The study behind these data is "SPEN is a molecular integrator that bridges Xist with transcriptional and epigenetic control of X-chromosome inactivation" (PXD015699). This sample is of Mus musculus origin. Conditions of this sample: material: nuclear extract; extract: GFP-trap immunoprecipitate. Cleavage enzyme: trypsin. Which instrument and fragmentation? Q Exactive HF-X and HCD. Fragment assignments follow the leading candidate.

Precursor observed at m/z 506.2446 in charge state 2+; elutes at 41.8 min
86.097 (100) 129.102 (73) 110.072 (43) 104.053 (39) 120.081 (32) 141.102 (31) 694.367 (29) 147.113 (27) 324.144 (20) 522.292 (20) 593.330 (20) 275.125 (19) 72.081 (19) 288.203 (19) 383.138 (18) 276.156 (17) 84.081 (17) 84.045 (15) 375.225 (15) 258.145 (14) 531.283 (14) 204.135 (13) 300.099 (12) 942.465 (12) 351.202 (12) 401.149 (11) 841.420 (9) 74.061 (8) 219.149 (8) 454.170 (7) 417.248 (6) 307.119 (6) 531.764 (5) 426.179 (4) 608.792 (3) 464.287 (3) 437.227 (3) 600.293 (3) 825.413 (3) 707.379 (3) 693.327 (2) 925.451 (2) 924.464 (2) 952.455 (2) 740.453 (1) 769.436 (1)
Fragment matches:
  147.113 y1
  276.156 y2
  375.225 y3
  522.292 y4
  593.330 y5
  825.413 y7
  129.102 y1-H2O
  258.145 y2-H2O
  300.099 b3-H2O
  401.149 b4-H2O
  72.081 imm. V
  74.061 imm. T
  84.045 imm. E-H2O
  84.081 imm. K-NH3
  104.053 imm. M
  120.081 imm. F
Best candidate: EGMTAFVEK (99%)
Formula: C44H70N10O15S
Error: +0.4 ppm
From protein: Enoyl-CoA hydratase, mitochondrial (Echs1, Q8BH95)
Protein positions: 274-282
Protein's organism: Mus musculus
Observed mass: 1010.475 Da